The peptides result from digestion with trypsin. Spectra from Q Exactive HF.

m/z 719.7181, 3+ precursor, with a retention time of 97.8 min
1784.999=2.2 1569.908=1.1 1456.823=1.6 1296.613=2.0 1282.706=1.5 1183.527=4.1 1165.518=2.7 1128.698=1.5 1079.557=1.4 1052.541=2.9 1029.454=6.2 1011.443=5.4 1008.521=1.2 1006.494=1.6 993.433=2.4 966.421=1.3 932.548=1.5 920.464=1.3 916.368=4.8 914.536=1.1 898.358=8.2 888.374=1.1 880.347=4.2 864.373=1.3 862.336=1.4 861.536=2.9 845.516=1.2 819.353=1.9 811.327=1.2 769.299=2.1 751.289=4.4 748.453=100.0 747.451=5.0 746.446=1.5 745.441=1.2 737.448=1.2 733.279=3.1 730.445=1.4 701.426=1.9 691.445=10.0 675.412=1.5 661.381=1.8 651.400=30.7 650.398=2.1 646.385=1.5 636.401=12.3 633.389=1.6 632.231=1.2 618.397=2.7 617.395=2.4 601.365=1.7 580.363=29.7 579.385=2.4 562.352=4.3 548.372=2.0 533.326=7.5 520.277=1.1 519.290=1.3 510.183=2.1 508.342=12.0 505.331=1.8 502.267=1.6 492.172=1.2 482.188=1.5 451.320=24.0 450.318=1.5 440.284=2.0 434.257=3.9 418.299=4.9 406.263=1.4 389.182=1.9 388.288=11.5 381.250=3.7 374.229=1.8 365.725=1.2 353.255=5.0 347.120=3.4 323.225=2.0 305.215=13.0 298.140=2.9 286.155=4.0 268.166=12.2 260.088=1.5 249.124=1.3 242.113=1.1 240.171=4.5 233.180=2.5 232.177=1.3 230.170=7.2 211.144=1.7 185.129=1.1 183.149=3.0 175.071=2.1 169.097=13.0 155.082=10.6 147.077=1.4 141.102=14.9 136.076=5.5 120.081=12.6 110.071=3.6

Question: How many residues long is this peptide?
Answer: 18 residues in total.

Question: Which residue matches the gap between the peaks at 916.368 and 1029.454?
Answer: The peaks are 113.086 apart, matching leucine or isoleucine (L/I) with residue mass 113.084.

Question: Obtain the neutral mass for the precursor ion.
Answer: 2156.132 Da, found by subtracting 1.00728 from the m/z and multiplying the difference by 3.

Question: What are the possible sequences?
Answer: SSGDYSATFLPGLIPAEK(tmtpro)
Estimated probability: 99%

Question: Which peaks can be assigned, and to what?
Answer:
748.453	y4+
651.400	y3+
580.363	y2+
451.320	y1+
141.102	internal-PA-CO
169.097	internal-PA
305.215	whole tag
120.081	imm. F
268.166	internal-LPG
155.082	internal-PG
898.358	b9-H2O+
1029.454	b10+
136.076	imm. Y
1011.443	b10-H2O+
916.368	b9+
751.289	b8-H2O+
562.352	y2-H2O+
1183.527	b12+
381.250	internal-LPGL
347.120	b4+
183.149	internal-LP-CO
298.140	internal-PAE
861.536	y5+
1165.518	b12-H2O+
510.183	b5+
175.071	b2+
769.299	b8+
1296.613	b13+
211.144	internal-LP
633.389	y3-H2O+
260.088	internal-SGD
482.188	a5+
1128.698	y8+
147.077	a2+
730.445	y4-H2O+
249.124	internal-TF
365.725	y4-H2O++
492.172	b5-H2O+
888.374	a9+

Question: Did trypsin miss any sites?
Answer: Zero missed sites.

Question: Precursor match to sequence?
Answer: The m/z should be 719.7181 in theory, so the error is -0.1 ppm.

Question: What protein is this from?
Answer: Deubiquitinating protein VCPIP1 (Vcpip1, Q8CF97), residues 313 to 330.